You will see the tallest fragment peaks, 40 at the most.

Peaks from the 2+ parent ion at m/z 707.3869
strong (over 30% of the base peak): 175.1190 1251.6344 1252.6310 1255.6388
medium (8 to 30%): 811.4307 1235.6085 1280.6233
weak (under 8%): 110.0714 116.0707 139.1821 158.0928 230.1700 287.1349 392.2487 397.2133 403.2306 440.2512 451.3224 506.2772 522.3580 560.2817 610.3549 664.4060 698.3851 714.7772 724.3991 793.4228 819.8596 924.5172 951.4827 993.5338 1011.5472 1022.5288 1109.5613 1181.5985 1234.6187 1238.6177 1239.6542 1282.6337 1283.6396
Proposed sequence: [+304.2071]-SAFNSISVER
ID confidence: 0.99
Modified residues: a TMTpro tag on the N-terminus | Chemical formula: C55[13C]7H101N15[15N]2O20 | Theoretical neutral mass: 1412.7584 Da | Share of listed intensity explained: 30% | Neutral mass: 1412.759 Da | Order not fixed by the main ion series: V8-E9
What each peak is: y1-NH3 158.0928; y1 175.1190; y2-NH3 287.1349; b1 392.2487; y3 403.2306; b3 610.3549; prec-H2O^2 698.3851; b4 724.3991; b5-H2O 793.4228; b5 811.4307; b6 924.5172; y8 951.4827; b7-H2O 993.5338; b7 1011.5472; y9 1022.5288; b9 1239.6542

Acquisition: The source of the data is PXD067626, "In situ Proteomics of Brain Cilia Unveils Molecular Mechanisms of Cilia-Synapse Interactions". Organism of origin: Mus musculus. Experimental condition: extract: streptavidin-enriched biotinylated proteins; fraction: fraction 5. Protein cleavage by trypsin. The fragmentation method was HCD.